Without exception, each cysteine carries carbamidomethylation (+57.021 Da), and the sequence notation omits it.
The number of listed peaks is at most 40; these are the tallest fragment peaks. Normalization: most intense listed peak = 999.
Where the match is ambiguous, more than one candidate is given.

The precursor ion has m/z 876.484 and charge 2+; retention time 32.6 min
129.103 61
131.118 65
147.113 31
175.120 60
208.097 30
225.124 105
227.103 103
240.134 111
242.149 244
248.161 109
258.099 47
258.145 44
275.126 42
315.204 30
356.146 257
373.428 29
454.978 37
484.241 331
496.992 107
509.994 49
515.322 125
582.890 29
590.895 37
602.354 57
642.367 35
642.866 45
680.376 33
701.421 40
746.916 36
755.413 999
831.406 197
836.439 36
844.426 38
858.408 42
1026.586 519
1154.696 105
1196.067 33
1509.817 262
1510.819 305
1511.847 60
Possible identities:
1) IQPEEKPVEVSPAVTK as its M+1 isotope	fairly confident
PTMs: none
Chemical formula: C78H131N19O26
Calculated monoisotopic mass: 1749.9513 Da
Backbone bonds with an ion: 8 of 15
Protein match: Spartin (SPART, Q8N0X7)
Protein positions: 460-475
Neutral mass: 1750.953 Da (M+1 peak)
Order taken from the database: I1-Q2, P3-E4, E5-K6, P7-E9, P12-V14
Annotation: 129.103 y1-H2O; 147.113 y1; 225.124 b2-NH3; 227.103 int PE; 240.134 int EK-H2O; 242.149 b2; 248.161 y2; 258.145 int EK; 356.146 int PEE; 484.241 int PEEK; 515.322 y5; 602.354 y6; 642.367 y12^2; 642.866 y12^2+i; 701.421 y7; 755.413 y14^2; 1026.586 y10; 1509.817 y14; 1510.819 y14+i

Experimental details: Source species: Homo sapiens. Digestion: trypsin. Peptide fragmentation: HCD.